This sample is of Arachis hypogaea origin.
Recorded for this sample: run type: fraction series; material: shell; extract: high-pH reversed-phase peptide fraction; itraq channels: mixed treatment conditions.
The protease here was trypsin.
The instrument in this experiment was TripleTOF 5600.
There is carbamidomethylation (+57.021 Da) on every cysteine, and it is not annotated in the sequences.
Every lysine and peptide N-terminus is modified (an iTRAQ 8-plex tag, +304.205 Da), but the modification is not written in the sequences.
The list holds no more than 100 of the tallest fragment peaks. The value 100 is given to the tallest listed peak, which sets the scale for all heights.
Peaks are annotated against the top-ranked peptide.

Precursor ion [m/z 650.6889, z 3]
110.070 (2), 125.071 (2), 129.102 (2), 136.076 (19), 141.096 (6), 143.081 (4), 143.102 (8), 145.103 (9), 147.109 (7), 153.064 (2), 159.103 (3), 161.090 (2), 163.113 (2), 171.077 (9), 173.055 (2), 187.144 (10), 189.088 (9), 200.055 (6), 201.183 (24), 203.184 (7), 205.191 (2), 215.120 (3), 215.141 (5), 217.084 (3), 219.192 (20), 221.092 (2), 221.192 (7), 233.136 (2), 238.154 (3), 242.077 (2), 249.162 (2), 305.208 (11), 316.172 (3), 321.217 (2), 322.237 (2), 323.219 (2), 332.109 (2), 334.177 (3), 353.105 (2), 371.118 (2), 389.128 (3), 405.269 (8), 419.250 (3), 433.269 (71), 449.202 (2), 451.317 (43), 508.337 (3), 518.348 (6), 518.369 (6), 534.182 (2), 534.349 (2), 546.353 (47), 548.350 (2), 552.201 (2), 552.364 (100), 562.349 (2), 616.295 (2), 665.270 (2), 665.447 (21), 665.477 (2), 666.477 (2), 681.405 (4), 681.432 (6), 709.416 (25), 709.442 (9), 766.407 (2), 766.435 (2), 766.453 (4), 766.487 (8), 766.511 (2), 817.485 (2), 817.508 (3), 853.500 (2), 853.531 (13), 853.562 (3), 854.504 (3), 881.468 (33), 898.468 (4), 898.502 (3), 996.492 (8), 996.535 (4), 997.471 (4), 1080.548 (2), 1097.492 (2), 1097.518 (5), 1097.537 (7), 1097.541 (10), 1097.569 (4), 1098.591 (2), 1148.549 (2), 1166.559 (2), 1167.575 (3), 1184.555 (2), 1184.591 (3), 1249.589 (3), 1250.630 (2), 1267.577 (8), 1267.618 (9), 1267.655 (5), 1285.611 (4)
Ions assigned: 451.317 is y1+ +K, 552.364 is y2+ +T, 665.447 is y3+ +I, 766.487 is y4+ +T, 853.531 is y5+ +S, 433.269 is b1+ +Q, 546.353 is b2+ +L, 709.416 is b3+ +Y, 766.435 is b4+ +G, 881.468 is b5+ +D, 996.492 is b6+ +N(deam), 1097.541 is b7+ +T, 1285.611 is b9+ +ST, 534.349 is y2-H2O+, 1166.559 is b8-H2O+, 1267.618 is b9-H2O+, 405.269 is a1+, 681.432 is a3+, 173.055 is internal GD, 221.092 is internal YG, 332.109 is internal DN(deam)T, 334.177 is internal LYG, 389.128 is internal GDN(deam)T, 449.202 is internal LYGD, 136.076 is Imm-Y
Proposed peptides:
1. QLYGDN(deam)TSTITK	firm
Monoisotopic mass: 1949.0567 Da | Intensity explained: 58% | Cleavages seen: 11 of 11 | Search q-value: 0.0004